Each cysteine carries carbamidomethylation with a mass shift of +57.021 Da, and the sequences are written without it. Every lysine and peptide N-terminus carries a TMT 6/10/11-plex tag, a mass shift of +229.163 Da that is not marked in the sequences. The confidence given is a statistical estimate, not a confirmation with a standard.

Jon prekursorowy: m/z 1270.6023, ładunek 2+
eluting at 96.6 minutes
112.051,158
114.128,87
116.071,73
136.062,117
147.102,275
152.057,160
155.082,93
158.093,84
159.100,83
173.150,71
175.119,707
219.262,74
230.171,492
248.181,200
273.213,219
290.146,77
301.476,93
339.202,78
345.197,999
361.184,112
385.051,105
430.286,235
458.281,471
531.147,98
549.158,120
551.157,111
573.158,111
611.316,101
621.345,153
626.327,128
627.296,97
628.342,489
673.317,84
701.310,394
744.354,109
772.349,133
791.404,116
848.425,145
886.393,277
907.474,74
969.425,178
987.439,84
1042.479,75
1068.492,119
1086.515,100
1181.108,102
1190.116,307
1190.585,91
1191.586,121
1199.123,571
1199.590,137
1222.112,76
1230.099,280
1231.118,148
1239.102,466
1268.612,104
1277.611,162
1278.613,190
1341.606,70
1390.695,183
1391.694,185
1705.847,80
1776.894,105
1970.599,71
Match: DLY[Phospho]ANTVLSGGTTM[Oxidation]YPGIADR (99%)
PTMs: phosphorylation on Y3 and oxidation on M14
Error: +1.3 ppm
Explained intensity: 57%
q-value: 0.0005
Stretches of unproven order: S9-M14, P16-I18
Fragment annotation:
mz,ion
345.197,b1
175.119,y1
230.171,cleaved tag
628.342,y6
458.281,b2
701.310,b3
886.393,b5
430.286,a2
1278.613,y13-CH4SO isotope
1391.694,y14-CH4SO isotope
1390.695,y14-CH4SO
969.425,b6-H2O
1277.611,y13-CH4SO
1199.590,b8
772.349,b4
1191.586,y12-CH4SO isotope
1068.492,b7-H2O
791.404,y7
361.184,y3
744.354,a4
1268.612,b9-H2O
611.316,y6-NH3
1086.515,b7
155.082,internal-PG
1190.585,y12-CH4SO
158.093,y1-NH3
987.439,b6
673.317,a3
339.202,internal-PGIA
290.146,y2
1341.606,y13

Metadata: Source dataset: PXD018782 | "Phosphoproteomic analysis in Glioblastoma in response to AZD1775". Sample origin: Homo sapiens. Digestion was done with trypsin. Precursors were fragmented using HCD.